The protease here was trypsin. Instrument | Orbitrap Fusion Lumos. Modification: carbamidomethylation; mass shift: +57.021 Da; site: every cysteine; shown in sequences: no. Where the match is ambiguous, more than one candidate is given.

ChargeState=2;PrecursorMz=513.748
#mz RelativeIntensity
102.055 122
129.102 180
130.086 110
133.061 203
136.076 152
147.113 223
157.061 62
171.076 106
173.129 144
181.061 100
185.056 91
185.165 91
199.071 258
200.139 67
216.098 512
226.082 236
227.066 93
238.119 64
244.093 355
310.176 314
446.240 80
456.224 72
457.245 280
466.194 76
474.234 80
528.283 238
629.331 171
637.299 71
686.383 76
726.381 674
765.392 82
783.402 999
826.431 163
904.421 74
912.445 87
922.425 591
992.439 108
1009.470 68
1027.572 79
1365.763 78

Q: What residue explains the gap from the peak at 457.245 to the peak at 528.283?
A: A gap of 71.038 fits alanine (A), residue mass 71.037.

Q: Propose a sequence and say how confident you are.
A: NEGPTAFYK, 99%

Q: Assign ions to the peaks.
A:
ion	m/z
y7	783.402
y6	726.381
a2	216.098
b2	244.093
y2	310.176
y3	457.245
y4	528.283
b2-H2O	226.082
y1	147.113
y1-H2O	129.102
y5	629.331
imm(Y)	136.076
imm(E)	102.055
y1-NH3	130.086
b2-NH3	227.066
y8	912.445
y7-H2O	765.392